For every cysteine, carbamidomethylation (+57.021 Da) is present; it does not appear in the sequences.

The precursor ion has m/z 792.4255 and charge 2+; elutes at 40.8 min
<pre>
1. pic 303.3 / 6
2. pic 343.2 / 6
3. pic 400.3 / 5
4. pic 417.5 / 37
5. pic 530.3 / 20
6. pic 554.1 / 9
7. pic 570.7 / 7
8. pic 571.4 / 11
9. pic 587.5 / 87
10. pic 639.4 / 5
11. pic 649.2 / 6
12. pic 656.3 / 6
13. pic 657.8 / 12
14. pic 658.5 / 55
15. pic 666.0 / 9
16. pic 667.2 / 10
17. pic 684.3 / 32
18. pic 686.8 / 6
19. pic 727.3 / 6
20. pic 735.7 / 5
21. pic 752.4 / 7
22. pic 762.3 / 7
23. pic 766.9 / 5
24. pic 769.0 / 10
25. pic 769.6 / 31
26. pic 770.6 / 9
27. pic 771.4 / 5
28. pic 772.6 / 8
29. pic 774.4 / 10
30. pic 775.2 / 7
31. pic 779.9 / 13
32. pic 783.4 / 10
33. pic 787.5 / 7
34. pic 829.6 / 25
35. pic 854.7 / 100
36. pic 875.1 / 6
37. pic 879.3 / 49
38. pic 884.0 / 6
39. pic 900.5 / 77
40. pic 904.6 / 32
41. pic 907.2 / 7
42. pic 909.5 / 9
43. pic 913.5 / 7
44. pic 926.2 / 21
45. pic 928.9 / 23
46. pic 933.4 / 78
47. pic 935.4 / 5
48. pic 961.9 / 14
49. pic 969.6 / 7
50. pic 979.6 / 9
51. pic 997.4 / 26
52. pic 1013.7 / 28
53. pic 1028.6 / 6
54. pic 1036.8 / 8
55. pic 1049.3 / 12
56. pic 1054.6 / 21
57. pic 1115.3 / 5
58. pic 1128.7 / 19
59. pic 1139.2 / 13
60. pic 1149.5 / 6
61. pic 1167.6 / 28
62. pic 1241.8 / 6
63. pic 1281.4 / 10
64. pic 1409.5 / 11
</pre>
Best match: INDLDIIEAGLNQR [almost certain, 99%]
Modified residues: none; Molecular formula: C67H114N20O24; Calculated mass: 1582.8315 Da; Error: +3.1 ppm; Explained intensity: 48%; Bonds covered: 11 of 13; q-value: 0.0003; Precursor neutral mass: 1582.836 Da; Residues whose order the peaks leave open: I1-D3
Ions assigned: 303.3 -> y2, 343.2 -> b3, 400.3 -> y3-NH3, 417.5 -> y3, 530.3 -> y4, 554.1 -> b5-NH3, 571.4 -> b5, 587.5 -> y5, 656.3 -> a6, 658.5 -> y6, 667.2 -> b6-NH3, 684.3 -> b6, 783.4 -> precursor-H2O²⁺, 787.5 -> y7, 900.5 -> y8, 909.5 -> b8-NH3, 969.6 -> a9, 979.6 -> b9-H2O, 997.4 -> b9, 1013.7 -> y9, 1054.6 -> b10, 1128.7 -> y10, 1149.5 -> b11-H2O, 1167.6 -> b11, 1241.8 -> y11, 1409.5 -> b13

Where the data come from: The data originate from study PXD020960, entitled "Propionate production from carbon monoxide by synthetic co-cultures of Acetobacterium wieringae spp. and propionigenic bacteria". The study covers Acetobacterium wieringae and Anaerotignum neopropionicum DSM 3847. Sample conditions: strain: Acetobacterium wieringae strain JM + Anaerotignum neopropionicum DSM 3847; material: cell pellet; treatment: carbon monoxide with 20 mM acetate; medium: basal medium with 1 mM formate, 0.1 g/L yeast extract, 20 mM acetate, CO/N2/CO2 (50:30:20) headspace; time: day 4; extract: SDS lysate, in-gel trypsin digest; fraction: gel slice 1. Enzyme used for proteolysis: trypsin. The mass spectrometer used was LTQ Orbitrap, with CID as the fragmentation method. MS2 resolution: low (0.5 m/z tolerance).